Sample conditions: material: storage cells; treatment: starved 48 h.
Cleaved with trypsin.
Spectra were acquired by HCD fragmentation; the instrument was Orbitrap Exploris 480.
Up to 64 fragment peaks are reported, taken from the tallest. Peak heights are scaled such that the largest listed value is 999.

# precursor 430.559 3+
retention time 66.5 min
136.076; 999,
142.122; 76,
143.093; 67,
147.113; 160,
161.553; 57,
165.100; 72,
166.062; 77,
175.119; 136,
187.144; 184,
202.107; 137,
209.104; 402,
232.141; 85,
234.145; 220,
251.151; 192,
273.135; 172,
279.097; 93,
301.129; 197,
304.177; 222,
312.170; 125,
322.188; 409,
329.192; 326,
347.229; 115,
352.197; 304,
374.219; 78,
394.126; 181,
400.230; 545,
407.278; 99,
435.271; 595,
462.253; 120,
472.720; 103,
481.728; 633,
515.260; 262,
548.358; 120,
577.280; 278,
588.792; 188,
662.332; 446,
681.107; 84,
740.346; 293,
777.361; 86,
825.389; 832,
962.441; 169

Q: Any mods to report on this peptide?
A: No, none.

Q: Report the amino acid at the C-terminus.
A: Arginine (R)

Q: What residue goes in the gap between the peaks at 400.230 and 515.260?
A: Observed 115.030, residue mass 115.027, matched to aspartate (D).

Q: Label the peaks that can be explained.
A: 175.119 is y1; 232.141 is y2; 329.192 is y3; 165.100 is y3(2+); 400.230 is y4; 515.260 is y5; 662.332 is y6; 825.389 is y7; 962.441 is y8; 481.728 is y8(2+); 588.792 is y10(2+); 312.170 is y3-17; 472.720 is y8-18(2+); 187.144 is a2; 251.151 is LH internal; 273.135 is HY-28 internal; 301.129 is HY internal; 352.197 is TLH internal; 136.076 is immonium Y

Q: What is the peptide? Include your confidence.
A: ITLHYFDAPGR (very strong, 99%)

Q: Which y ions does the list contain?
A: y1, y2, y3, y4, y5, y6, y7, y8 and y10.

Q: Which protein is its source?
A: glutathione transferase (RvY_17337-1, A0A1D1W277, Ramazzottius varieornatus), residues 5 to 15.